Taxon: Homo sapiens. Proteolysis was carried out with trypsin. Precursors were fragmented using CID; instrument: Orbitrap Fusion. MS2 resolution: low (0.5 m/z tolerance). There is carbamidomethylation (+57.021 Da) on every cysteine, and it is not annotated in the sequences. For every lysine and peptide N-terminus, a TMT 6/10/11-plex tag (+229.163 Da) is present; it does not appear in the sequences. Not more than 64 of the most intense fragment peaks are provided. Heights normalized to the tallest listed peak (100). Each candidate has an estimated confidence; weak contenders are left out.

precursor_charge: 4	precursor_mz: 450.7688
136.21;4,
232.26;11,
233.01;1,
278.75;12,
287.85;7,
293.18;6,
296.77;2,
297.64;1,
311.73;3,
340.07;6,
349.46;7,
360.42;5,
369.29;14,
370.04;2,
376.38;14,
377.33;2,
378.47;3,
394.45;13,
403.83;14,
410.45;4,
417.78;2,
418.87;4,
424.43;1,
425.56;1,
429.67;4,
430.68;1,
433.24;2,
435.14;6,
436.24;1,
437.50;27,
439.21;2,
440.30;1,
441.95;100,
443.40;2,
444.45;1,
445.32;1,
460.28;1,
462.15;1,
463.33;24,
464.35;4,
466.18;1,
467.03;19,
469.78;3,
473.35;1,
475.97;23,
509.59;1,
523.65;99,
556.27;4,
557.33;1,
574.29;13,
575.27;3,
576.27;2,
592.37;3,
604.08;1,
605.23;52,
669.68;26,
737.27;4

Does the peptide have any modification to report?
The answer is no.

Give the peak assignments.
376.38 [y_1], 463.33 [y_2], 232.26 [y_2(2+)], 592.37 [y_3], 296.77 [y_3(2+)], 410.45 [b_5(2+)], 467.03 [b_6(2+)], 523.65 [b_7(2+)], 605.23 [b_8(2+)], 403.83 [b_8(3+)], 669.68 [b_9(2+)], 475.97 [b_10(3+)], 574.29 [y_3-18], 136.21 [immonium Y], 377.33 [y_1+i], 464.35 [y_2+i]

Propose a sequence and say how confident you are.
ARHPQLLYESK
Probability: 99%

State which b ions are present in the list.
b5, b6, b7, b8, b9 and b10.

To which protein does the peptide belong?
Casein kinase I isoform alpha (CSNK1A1, P48729), residues 52 to 62.